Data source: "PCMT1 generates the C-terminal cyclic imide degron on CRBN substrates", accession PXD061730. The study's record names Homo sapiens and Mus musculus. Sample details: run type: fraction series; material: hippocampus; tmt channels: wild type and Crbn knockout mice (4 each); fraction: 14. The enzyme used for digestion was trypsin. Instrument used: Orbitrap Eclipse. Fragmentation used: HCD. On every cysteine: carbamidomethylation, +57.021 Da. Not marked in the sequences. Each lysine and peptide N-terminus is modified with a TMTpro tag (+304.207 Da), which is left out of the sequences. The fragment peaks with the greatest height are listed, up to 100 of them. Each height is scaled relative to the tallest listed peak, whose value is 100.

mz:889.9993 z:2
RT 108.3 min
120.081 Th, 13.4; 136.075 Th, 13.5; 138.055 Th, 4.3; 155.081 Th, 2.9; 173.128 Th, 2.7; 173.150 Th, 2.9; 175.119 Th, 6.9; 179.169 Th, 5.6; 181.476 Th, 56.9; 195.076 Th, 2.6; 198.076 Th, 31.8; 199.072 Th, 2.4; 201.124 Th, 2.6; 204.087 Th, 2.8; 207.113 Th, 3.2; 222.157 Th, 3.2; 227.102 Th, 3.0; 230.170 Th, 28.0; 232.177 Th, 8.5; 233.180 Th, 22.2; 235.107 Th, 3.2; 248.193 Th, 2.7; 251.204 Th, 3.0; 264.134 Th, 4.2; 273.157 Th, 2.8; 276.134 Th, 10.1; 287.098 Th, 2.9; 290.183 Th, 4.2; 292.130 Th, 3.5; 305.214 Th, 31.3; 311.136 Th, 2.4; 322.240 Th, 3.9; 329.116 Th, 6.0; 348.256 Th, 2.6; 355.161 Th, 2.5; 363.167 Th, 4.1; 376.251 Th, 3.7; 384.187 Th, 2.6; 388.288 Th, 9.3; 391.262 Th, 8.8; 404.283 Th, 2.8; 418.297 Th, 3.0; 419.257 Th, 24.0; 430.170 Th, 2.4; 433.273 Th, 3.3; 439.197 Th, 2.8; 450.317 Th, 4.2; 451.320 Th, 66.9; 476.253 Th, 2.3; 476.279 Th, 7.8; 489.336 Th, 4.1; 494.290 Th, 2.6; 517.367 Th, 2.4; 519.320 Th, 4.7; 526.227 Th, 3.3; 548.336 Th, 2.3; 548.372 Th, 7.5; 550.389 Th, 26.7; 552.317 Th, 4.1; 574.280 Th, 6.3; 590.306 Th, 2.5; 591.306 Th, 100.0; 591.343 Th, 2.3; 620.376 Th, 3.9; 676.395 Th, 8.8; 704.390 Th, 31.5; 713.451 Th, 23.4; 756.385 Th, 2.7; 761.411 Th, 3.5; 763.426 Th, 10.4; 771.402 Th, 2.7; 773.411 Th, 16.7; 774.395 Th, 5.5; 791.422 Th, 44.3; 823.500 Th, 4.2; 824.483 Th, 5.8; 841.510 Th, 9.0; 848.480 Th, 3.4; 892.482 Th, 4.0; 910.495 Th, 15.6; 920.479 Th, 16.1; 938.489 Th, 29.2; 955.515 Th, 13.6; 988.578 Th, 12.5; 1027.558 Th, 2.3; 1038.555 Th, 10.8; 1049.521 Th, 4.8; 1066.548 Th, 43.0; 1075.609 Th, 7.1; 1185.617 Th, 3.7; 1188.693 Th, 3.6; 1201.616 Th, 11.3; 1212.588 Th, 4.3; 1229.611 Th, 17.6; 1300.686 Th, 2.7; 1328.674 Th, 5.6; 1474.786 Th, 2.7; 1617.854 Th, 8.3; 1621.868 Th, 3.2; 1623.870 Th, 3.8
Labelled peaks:
ion	m/z
b3	591.306
y1	451.320
b5	791.422
b7	1066.548
b4	704.390
intact tag	305.214
b6	938.489
y2	550.389
b1	419.257
y3	713.451
b8	1229.611
b5-H2O	773.411
b6-H2O	920.479
a6	910.495
imm(Y)	136.075
imm(F)	120.081
y5	988.578
a8	1201.616
a7	1038.555
a5	763.426
FQ internal	276.134
y4	841.510
a4	676.395
a1	391.262
b2	476.279
y6	1075.609
b3-NH3	574.280
y4-NH3	824.483
b9	1328.674
b5-NH3	774.395
b7-NH3	1049.521
b8-NH3	1212.588
y4-H2O	823.500
QY-CO internal	264.134
SFQ internal	363.167
y7	1188.693
QY internal	292.130
SFQY internal	526.227
SF internal	235.107
SF-CO internal	207.113
FQY internal	439.197
LS-CO internal	173.128
a9	1300.686
LS internal	201.124
LSFQ internal	476.253
Peptide candidates:
1. NGDLSFQYVK [99%]
Calculated monoisotopic mass: 1777.9860 Da
Error: -1.1 ppm
Backbone bonds with an ion: 9 of 9
From protein: Glucosamine-6-phosphate deaminase 1 (Gnpda1, O88958)
Residues: 58-67
Observed mass: 1777.984 Da
Stretches of unproven order: none